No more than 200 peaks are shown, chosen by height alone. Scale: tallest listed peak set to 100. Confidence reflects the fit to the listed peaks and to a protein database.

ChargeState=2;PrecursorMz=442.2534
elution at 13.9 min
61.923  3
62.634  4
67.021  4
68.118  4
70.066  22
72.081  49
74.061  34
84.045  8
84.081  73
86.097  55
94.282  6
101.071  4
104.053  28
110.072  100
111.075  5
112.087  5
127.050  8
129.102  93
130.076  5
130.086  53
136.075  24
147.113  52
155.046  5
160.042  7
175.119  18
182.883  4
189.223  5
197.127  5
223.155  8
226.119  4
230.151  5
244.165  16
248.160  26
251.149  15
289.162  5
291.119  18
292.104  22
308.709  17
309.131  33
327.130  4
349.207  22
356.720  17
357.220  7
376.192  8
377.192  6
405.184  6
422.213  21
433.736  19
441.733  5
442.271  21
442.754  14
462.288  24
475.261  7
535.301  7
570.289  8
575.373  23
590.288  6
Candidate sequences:
  GNHIITTK (99%)
Formula: C38H66N12O12
Theoretical neutral mass: 882.4923 Da
Precursor mass error: -0.1 ppm
Matched intensity: 69%
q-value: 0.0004
Neutral mass: 882.492 Da
Stretches of unproven order: G1-N2
What each peak is:
mz,ion
74.061,immonium T
84.081,immonium K-NH3
86.097,immonium L/I
110.072,immonium H
111.075,immonium H 13C
129.102,y(1)-H2O
130.086,y(1)-NH3
147.113,y(1)
155.046,b(2)-NH3
223.155,internal-HI-CO
230.151,y(2)-H2O
248.160,y(2)
251.149,internal-HI
291.119,b(3)-H2O
292.104,b(3)-NH3
309.131,b(3)
349.207,y(3)
356.720,y(6)(2+)
357.220,y(6)(2+) 13C
405.184,b(4)-NH3
422.213,b(4)
433.736,precursor-NH3(2+)
462.288,y(4)
535.301,b(5)
575.373,y(5)

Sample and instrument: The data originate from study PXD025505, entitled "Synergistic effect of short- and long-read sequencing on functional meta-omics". Experimental condition: organism: human gut metagenome; material: feces; clinical group: healthy; extract: protein fraction from sequential DNA/RNA/protein extraction, in-gel tryptic digest. The digest was prepared with trypsin. The mass spectrometer used for acquisition was Q Exactive HF.